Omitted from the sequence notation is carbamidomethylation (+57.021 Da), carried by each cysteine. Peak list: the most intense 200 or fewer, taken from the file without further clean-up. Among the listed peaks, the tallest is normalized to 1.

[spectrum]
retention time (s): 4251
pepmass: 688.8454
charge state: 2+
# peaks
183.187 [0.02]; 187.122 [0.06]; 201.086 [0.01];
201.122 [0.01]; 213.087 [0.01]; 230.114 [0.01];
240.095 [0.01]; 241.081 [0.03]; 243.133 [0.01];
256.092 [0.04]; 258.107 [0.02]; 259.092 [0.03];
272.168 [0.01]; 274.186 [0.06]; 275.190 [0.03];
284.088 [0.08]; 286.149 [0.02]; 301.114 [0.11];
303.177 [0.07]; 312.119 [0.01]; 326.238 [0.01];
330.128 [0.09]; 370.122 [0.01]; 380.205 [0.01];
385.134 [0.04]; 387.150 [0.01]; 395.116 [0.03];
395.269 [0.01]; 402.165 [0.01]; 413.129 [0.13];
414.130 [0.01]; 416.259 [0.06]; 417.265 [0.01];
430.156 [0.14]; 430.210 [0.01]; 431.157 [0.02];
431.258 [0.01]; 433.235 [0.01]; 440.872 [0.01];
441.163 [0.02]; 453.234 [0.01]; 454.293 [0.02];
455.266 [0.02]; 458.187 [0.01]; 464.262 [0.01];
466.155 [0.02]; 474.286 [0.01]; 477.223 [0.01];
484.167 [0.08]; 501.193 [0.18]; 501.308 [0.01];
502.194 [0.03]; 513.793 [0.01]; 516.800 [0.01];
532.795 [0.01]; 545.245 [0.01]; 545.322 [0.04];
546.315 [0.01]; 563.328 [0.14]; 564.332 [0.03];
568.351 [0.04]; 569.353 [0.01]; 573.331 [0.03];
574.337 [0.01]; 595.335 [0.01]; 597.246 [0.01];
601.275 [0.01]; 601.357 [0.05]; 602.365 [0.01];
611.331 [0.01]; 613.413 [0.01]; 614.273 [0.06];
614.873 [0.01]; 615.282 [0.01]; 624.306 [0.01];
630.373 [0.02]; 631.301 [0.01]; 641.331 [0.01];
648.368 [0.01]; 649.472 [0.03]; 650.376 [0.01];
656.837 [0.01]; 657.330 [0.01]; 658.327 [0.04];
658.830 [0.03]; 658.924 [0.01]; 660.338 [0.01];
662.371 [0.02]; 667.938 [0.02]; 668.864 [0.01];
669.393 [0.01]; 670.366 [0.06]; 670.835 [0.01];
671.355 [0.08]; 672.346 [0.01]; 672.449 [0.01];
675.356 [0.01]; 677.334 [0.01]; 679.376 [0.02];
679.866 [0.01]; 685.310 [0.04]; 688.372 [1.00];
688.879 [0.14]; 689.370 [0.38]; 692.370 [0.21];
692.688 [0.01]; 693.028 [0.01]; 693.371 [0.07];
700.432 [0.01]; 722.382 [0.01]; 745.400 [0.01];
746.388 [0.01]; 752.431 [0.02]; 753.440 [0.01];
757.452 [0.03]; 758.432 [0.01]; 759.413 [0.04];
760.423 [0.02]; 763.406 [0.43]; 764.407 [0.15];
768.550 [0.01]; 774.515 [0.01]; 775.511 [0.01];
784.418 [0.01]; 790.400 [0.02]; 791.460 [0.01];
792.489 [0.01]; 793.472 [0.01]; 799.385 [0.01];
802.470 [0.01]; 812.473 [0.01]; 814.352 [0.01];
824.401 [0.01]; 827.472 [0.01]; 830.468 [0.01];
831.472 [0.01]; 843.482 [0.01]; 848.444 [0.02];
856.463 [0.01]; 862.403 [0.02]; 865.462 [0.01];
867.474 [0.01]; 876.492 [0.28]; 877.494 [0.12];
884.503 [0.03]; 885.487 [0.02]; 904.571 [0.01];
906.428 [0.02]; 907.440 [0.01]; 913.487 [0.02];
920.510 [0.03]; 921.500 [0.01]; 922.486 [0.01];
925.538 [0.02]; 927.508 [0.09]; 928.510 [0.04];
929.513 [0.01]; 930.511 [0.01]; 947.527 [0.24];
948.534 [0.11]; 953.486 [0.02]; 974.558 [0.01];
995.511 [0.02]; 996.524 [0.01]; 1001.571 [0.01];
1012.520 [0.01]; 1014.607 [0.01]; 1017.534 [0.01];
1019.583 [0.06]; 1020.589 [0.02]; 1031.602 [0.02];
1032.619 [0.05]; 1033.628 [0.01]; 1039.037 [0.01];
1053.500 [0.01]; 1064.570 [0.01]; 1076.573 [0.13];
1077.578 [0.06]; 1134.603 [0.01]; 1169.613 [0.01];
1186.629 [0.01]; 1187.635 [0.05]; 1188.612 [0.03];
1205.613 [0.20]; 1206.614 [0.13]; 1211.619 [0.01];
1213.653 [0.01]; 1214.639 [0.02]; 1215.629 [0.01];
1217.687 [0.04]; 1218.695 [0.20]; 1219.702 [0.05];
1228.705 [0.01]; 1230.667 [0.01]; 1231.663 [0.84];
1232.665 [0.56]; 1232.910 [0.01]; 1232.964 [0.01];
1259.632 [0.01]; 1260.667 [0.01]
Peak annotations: 303.18 [y2], 416.26 [y3], 563.33 [y4], 692.37 [y5], 763.41 [y6], 876.49 [y7], 947.53 [y8], 1076.57 [y9], 1205.61 [y10], 301.11 [b2], 430.16 [b3], 501.19 [b4], 614.27 [b5], 685.31 [b6], 814.35 [b7], 286.15 [y2-NH3], 745.40 [y6-H2O], 746.39 [y6-NH3], 284.09 [b2-NH3], 413.13 [b3-NH3], 484.17 [b4-NH3], 597.25 [b5-NH3], 402.17 [a3], 201.09 [int(EA)], 241.08 [int(EE-H2O)], 259.09 [int(EE)], 312.12 [int(EEA-H2O)], 330.13 [int(EEA)], 414.13 [b3-NH3 iso1], 417.27 [y3 iso1], 431.16 [b3 iso1], 502.19 [b4 iso1], 564.33 [y4 iso1], 615.28 [b5 iso1], 693.37 [y5 iso1], 764.41 [y6 iso1], 877.49 [y7 iso1], 948.53 [y8 iso1], 1077.58 [y9 iso1], 1206.61 [y10 iso1]
Best match: (carb)-QEEALAEFLQR
Confidence: 99%
Elemental formula: C59H93N17O21; Error: +2.2 ppm; Explained intensity: 38%; Bond coverage: 9 of 10; Protein: Vacuolar protein sorting-associated protein 18 homolog (VPS18, Q9P253); Position in protein: 465-475; Protein's organism: Homo sapiens; Precursor neutral mass: 1375.676 Da; Residues the ladder does not order: Q10-R11

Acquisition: Sample origin: Homo sapiens. Sample details: strain: BT-474; material: cultured breast cancer cells; extract: full proteome, hydrophilic strong anion exchange fractionation; fraction: 15. Proteolytic enzyme: trypsin. The method of fragmentation was HCD.